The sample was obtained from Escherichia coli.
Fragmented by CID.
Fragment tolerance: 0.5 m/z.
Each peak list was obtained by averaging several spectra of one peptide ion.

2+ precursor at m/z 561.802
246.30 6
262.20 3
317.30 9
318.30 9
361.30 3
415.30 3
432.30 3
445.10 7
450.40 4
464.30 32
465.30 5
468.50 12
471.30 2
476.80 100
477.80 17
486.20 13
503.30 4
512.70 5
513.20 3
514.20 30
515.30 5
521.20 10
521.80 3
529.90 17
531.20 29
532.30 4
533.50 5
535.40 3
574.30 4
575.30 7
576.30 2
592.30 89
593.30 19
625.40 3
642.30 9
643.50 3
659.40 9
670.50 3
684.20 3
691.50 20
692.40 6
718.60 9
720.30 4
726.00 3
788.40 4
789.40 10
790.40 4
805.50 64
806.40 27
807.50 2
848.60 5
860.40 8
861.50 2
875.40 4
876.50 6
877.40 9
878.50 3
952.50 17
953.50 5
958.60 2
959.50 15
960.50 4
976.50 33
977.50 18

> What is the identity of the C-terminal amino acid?
Lysine (K)

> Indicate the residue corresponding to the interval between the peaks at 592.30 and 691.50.
The gap amounts to 99.20; the matching residue is valine (V) at residue mass 99.07.

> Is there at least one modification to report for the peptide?
Yes, the peptide has oxidation on M3.

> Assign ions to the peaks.
246.30 (y(2)+), 317.30 (y(3)+), 415.30 (b(4)-NH3+), 432.30 (b(4)+), 464.30 (y(4)+), 465.30 (y(4)+ iso1), 476.80 (y(8)++), 503.30 (a(5)+), 513.20 (b(5)-H2O+), 514.20 (b(5)-NH3+), 515.30 (b(5)-NH3+ iso1), 531.20 (b(5)+), 532.30 (b(5)+ iso1), 574.30 (y(5)-H2O+), 575.30 (y(5)-NH3+), 576.30 (y(5)-NH3+ iso1), 592.30 (y(5)+), 593.30 (y(5)+ iso1), 642.30 (b(6)-NH3+), 659.40 (b(6)+), 691.50 (y(6)+), 692.40 (y(6)+ iso1), 789.40 (b(7)-NH3+), 790.40 (b(7)-NH3+ iso1), 805.50 (y(7)+), 806.40 (b(7)+), 807.50 (b(7)+ iso1), 860.40 (b(8)-NH3+), 861.50 (b(8)-NH3+ iso1), 877.40 (b(8)+), 878.50 (b(8)+ iso1), 952.50 (y(8)+), 953.50 (y(8)+ iso1), 959.50 (b(9)-NH3+), 960.50 (b(9)-NH3+ iso1), 976.50 (b(9)+), 977.50 (b(9)+ iso1)

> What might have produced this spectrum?
GLM(ox)NVQFAVK
Confidence: 0.99
Lower-ranked matches: none found

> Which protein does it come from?
Carbamoyl phosphate synthase large chain (carB, P00968), residues 824 to 833.

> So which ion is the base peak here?
Assignment for m/z 476.80: y(8)++, i.e. the last 8 residues (MNVQFAVK), charge 2+.